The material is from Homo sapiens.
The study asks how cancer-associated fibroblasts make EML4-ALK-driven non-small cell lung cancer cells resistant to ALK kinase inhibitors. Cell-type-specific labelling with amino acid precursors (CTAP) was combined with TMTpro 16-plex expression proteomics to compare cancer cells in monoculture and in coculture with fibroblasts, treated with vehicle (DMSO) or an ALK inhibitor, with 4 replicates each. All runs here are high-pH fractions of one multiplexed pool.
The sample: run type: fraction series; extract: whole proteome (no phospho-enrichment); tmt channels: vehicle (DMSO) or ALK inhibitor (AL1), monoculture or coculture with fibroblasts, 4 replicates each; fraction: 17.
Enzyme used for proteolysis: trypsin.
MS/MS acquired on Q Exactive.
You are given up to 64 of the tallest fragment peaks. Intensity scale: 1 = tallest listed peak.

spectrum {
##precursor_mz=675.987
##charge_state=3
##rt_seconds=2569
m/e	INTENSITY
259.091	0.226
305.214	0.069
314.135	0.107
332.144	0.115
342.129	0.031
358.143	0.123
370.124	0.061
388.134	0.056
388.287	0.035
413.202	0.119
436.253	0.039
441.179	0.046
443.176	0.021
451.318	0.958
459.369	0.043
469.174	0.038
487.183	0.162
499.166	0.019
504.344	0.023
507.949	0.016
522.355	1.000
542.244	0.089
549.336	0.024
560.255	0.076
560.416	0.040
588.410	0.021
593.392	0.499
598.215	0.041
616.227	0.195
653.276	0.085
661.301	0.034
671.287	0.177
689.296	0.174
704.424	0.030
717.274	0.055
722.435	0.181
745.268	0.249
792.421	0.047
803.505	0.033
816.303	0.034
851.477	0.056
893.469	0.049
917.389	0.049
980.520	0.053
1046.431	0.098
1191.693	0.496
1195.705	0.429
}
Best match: TETVEEPMEEEEAAK(tmtpro) [very strong, 99%]
Modifications: a TMTpro tag on K15 | Theoretical neutral mass: 2024.9421 Da | Intensity explained: 75% | Protein match: Endoplasmin (HSP90B1, P14625) | Position in protein: 286-300 | Precursor neutral mass: 2024.939 Da | Stretches of unproven order: T1-T3, V4-E5, P7-M8
Peak labels: 522.36 [y2]; 451.32 [y1]; 593.39 [y3]; 745.27 [PMEEEE internal]; 259.09 [EE internal]; 616.23 [PMEEE internal]; 722.44 [y4]; 671.29 [b6-H2O]; 689.30 [b6]; 487.18 [EEPM internal]; 358.14 [EPM internal]; 413.20 [b4-H2O]; 332.14 [b3]; 314.14 [b3-H2O]; 1046.43 [b9]; 542.24 [b5-H2O]; 560.26 [b5]; 305.21 [whole tag]; 370.12 [EEE-H2O internal]; 388.13 [EEE internal]; 851.48 [y5]; 980.52 [y6]; 917.39 [b8]; 661.30 [a6]; 704.42 [y4-H2O]; 504.34 [y2-H2O]